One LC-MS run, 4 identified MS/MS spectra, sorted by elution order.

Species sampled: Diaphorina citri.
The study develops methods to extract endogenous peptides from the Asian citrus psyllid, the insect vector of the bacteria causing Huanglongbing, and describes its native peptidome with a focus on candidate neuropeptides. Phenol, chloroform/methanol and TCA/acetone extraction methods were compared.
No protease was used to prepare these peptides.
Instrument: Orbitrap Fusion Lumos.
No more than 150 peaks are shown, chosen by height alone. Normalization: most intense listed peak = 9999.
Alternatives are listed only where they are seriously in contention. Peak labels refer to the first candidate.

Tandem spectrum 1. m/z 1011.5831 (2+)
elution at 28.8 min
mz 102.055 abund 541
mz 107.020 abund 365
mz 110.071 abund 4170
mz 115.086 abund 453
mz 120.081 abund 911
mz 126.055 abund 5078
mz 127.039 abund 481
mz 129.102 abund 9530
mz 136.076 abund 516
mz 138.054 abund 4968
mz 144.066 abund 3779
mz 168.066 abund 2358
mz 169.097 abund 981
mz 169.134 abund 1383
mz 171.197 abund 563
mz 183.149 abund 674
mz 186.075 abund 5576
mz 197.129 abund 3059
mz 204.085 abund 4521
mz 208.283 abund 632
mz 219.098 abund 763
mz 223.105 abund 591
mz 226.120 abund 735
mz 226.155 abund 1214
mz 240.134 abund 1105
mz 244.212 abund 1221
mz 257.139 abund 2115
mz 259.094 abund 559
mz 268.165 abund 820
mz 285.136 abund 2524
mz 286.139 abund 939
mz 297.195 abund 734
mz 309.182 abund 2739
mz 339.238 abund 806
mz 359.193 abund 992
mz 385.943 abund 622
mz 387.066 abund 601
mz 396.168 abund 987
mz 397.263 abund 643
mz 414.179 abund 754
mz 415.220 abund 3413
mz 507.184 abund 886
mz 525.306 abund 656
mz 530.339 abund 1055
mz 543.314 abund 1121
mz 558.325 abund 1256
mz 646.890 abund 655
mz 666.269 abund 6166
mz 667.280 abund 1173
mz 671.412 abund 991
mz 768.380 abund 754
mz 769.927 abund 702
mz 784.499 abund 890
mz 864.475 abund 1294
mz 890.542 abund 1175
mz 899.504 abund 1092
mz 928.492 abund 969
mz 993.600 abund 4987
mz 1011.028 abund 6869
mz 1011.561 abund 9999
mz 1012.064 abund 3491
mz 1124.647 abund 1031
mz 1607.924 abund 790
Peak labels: E immonium (102.055); b2-NH3+ (169.097); y2+ (219.098); y4+ (415.220); y5-H2O+ (525.306); y5+ (543.314); b6+ (558.325); b7+ (671.412); b8+ (784.499); y8-NH3+ (864.475); b9+ (899.504); b11-NH3+ (1124.647); b15+ (1607.924)
Interpretation: KGSTAILLDKNQPIKPVAE
Chance of being right: 90%
Molecular formula: C90H156N24O28
Precursor mass error: -0.2 ppm
Share of listed intensity explained: 12%
Neutral mass: 2021.152 Da

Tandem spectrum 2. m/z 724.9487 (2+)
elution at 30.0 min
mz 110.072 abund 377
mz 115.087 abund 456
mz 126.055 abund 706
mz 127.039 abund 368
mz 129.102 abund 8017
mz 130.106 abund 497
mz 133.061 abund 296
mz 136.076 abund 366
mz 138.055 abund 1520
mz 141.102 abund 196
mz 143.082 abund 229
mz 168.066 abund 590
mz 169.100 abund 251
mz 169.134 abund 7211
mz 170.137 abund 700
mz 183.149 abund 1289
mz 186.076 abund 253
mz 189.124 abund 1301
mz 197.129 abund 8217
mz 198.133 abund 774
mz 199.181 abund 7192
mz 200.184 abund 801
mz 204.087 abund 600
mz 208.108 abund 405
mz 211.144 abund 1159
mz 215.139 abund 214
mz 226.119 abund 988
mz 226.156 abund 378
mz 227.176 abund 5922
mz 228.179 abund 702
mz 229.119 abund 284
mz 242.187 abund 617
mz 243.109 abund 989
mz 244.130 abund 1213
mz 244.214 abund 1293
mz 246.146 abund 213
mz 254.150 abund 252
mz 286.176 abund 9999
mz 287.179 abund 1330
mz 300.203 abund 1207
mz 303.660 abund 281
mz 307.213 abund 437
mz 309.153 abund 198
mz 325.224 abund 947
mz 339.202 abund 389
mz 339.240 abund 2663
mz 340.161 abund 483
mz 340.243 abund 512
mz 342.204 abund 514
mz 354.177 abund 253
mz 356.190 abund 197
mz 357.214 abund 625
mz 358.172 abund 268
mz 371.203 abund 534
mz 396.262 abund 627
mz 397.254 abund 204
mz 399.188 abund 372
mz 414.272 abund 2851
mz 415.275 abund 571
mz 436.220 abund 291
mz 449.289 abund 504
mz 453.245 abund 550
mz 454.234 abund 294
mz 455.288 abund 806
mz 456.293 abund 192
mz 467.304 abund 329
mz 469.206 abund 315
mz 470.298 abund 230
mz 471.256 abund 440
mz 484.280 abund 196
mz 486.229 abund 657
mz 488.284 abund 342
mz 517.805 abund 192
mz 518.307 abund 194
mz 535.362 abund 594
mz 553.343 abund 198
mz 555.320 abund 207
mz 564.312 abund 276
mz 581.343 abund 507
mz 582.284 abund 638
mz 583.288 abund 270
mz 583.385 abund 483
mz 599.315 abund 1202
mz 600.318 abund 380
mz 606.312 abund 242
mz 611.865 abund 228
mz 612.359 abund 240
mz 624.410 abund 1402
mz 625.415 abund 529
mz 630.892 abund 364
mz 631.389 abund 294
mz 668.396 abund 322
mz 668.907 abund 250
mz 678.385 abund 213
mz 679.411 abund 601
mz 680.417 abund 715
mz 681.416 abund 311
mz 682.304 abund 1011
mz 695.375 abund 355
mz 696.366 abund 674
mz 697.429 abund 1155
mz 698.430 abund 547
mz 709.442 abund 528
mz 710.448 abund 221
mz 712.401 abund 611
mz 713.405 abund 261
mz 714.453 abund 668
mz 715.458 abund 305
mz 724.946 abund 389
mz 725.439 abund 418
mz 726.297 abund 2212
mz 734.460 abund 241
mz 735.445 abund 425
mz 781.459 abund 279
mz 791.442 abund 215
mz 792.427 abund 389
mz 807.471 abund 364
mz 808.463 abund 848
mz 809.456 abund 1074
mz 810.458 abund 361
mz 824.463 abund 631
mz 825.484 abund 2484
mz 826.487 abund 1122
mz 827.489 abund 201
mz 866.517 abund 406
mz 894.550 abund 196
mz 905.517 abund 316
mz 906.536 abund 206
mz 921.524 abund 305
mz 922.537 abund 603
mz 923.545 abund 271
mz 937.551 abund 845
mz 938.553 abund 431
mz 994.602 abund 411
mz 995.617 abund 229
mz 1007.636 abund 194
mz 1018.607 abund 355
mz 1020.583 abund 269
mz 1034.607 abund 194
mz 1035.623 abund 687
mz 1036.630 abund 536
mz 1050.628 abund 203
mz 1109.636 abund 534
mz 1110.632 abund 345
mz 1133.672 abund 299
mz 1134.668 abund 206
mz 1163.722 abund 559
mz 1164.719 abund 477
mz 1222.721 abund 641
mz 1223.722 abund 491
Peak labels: y2+ (189.124); a2+ (199.181); a2+ 13C (200.184); b2+ (227.176); b2+ 13C (228.179); y3+ (286.176); y3+ 13C (287.179); int(KPV) (325.224); int(QPI) (339.202); int(PIK) (339.240); int(NQP) (340.161); int(PIK) 13C (340.243); int(LLD) (342.204); int(LDK) (357.214); int(DKN) (358.172); int(KNQ) (371.203); y4-H2O+ (396.262); y4+ (414.272); y4+ 13C (415.275); int(NQPI) (453.245); b4+ (455.288); b4+ 13C (456.293); int(LLDK) (470.298); int(LDKN) (471.256); int(DKNQ) (486.229); int(PIKPV) (535.362); y10++ (555.320); b5+ (583.385); y11++ (611.865); y6+ (624.410); y6+ 13C (625.415); b11++ (630.892); b11++ 13C (631.389); b6-H2O+ (679.411); b12++ (680.417); b6+ (697.429); b6+ 13C (698.430); precursor++ (724.946); y7-NH3+ (735.445); b7-H2O+ (807.471); b7-NH3+ (808.463); b7+ (825.484); b7+ 13C (826.487); b7+ 13C2 (827.489); y8+ (866.517); b8-NH3+ (905.517); b8+ (922.537); b8+ 13C (923.545); y9+ (994.602); b9-NH3+ (1018.607); b9+ (1035.623); b9+ 13C (1036.630); y10+ (1109.636); y10+ 13C (1110.632); b10+ (1163.722); b10+ 13C (1164.719); y11+ (1222.721); y11+ 13C (1223.722)
Interpretation: ILLDKNQPIKPVA
Chance of being right: 99%
Molecular formula: C67H117N17O18
Precursor mass error: +4.6 ppm
Share of listed intensity explained: 48%
Neutral mass: 1447.883 Da

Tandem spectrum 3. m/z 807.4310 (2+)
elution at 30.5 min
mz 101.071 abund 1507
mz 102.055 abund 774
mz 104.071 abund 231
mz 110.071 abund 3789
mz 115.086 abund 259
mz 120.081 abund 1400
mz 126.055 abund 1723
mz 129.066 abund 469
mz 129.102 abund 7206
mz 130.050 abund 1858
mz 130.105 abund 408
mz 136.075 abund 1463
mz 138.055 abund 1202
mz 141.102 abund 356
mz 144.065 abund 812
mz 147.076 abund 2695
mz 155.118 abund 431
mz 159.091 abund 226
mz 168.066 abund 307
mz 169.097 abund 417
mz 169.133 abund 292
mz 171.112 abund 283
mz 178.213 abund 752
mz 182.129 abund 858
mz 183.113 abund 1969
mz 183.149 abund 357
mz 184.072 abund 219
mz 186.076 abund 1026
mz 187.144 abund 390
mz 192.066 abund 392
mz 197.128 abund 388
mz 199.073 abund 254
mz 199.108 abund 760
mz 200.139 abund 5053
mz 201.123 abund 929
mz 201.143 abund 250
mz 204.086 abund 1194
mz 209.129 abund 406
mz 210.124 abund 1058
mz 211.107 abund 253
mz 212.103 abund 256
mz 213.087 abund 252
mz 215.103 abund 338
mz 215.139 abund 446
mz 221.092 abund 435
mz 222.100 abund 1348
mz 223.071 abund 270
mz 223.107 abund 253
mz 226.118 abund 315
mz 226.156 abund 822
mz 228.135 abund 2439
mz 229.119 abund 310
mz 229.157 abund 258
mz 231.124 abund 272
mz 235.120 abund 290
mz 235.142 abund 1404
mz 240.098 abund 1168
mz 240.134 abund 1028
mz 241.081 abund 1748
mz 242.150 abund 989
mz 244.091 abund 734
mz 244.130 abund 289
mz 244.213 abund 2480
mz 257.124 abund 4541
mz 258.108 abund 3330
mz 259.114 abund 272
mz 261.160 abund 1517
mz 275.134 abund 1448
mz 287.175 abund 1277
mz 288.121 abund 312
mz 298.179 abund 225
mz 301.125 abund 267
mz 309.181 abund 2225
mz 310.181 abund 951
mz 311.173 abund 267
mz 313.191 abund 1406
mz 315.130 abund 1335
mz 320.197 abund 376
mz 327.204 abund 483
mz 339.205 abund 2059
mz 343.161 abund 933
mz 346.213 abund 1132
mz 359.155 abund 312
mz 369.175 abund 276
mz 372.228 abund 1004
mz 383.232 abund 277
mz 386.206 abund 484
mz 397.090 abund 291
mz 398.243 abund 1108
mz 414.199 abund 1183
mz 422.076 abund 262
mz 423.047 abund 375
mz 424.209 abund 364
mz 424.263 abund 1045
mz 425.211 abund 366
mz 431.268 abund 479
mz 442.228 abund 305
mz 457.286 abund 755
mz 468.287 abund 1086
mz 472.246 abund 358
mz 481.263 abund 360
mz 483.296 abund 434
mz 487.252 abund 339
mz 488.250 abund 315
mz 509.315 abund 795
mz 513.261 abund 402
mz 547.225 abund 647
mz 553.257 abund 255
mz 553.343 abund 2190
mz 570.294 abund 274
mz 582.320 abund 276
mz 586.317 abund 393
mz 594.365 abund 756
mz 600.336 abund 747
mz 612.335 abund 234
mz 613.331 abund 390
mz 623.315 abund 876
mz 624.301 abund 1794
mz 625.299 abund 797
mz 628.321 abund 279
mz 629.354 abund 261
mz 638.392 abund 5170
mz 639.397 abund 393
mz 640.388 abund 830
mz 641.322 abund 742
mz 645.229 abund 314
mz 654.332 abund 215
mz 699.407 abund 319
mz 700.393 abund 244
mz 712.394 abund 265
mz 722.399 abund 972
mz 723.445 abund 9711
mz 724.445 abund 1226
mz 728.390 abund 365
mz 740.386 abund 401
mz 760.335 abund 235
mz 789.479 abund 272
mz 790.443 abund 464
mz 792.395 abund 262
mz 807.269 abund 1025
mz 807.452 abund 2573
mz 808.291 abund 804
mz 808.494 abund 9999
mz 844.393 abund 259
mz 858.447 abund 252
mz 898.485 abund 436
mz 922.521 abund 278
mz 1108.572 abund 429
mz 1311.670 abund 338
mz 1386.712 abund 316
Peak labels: a1+ (101.071); y1-H2O+ (129.066); y1-NH3+ (130.050); y1+ (147.076); a2+ (200.139); a2+ 13C (201.143); b2-H2O+ (210.124); b2-NH3+ (211.107); b2+ (228.135); y2-H2O+ (257.124); y2-NH3+ (258.108); y2+ (275.134); int(ADT) (288.121); int(DQA) (315.130); b3+ (327.204); int(VDQ) (343.161); int(AADT) (359.155); int(VDQA) (414.199); b4-H2O+ (424.209); b4-NH3+ (425.211); b4+ (442.228); y4-NH3+ (472.246); b5-NH3+ (553.257); b5+ (570.294); a6+ (613.331); b6-H2O+ (623.315); b6-NH3+ (624.301); b6-NH3+ 13C (625.299); b6+ (641.322); a7+ (712.394); b7+ (740.386); b11-NH3+ (1108.572); y13+ (1386.712)
Interpretation: QVVDQAVKAADTLQQ
Chance of being right: 95%
Molecular formula: C68H116N20O25
Precursor mass error: +3.3 ppm
Share of listed intensity explained: 25%
Neutral mass: 1612.847 Da

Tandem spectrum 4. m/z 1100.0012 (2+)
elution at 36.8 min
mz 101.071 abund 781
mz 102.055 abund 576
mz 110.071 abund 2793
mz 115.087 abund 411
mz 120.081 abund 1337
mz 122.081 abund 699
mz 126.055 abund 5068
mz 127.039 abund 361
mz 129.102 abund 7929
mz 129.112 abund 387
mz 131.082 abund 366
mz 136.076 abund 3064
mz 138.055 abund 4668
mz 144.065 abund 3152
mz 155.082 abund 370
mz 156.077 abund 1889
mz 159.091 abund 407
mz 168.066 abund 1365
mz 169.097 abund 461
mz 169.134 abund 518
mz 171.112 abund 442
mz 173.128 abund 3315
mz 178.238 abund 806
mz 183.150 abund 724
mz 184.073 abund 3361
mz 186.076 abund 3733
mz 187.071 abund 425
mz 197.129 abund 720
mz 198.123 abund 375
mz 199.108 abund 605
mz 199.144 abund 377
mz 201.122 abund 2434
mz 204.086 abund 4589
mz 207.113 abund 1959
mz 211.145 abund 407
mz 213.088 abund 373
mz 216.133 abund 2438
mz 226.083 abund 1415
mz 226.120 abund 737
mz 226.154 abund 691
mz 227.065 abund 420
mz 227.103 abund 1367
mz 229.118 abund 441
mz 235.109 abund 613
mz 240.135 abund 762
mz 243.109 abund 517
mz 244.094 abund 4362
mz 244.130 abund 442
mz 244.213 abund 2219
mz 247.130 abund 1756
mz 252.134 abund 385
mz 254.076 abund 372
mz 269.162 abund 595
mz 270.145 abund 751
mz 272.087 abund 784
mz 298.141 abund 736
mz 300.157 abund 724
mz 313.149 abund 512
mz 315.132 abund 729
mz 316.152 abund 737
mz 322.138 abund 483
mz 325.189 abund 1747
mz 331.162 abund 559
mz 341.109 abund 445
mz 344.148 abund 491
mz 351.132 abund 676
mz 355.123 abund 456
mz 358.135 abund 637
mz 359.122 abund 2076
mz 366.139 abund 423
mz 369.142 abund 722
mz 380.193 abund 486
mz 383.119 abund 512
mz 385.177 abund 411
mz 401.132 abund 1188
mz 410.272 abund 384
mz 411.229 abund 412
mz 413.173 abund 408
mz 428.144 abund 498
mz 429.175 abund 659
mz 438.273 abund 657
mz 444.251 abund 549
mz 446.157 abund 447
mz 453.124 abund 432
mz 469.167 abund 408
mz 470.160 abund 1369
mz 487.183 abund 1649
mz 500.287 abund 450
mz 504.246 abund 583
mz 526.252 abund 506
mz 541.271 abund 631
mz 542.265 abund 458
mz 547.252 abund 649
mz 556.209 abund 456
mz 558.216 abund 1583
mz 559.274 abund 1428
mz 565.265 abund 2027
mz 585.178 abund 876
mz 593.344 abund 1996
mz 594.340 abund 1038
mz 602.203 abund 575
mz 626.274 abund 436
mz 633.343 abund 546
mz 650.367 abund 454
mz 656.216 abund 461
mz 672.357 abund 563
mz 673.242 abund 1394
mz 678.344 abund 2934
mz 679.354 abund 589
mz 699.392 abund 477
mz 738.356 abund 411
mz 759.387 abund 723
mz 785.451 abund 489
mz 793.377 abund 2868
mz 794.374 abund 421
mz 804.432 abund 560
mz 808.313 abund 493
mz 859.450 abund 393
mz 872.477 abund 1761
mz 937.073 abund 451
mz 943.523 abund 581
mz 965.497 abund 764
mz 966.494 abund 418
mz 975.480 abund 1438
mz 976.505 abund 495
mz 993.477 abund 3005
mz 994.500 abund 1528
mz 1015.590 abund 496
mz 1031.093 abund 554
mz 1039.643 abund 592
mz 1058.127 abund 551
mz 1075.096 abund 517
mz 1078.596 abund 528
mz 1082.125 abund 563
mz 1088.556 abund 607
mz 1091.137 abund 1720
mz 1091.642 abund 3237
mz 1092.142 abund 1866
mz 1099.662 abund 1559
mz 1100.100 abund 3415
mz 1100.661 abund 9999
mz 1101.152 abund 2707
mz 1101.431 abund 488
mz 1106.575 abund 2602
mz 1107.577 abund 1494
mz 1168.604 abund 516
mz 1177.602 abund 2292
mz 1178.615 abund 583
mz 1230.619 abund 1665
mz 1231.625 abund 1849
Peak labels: Q immonium (101.071); E immonium (102.055); Y immonium (136.076); a2+ (207.113); y2-H2O+ (229.118); b2+ (235.109); y2+ (247.130); y3-H2O+ (316.152); b3+ (322.138); b5-H2O+ (547.252); b5+ (565.265); b6+ (678.344); b6+ 13C (679.354); b7+ (793.377); b7+ 13C (794.374); a9+ (965.497); a9+ 13C (966.494); b9-H2O+ (975.480); b9+ (993.477); b10-H2O+ (1088.556); b10+ (1106.575); b10+ 13C (1107.577); b11+ (1177.602); b11+ 13C (1178.615)
Interpretation: AYSKDLDSLLADQNEDSSID
Chance of being right: 90%
Molecular formula: C91H143N23O40
Precursor mass error: +0.7 ppm
Share of listed intensity explained: 18%
Neutral mass: 2197.988 Da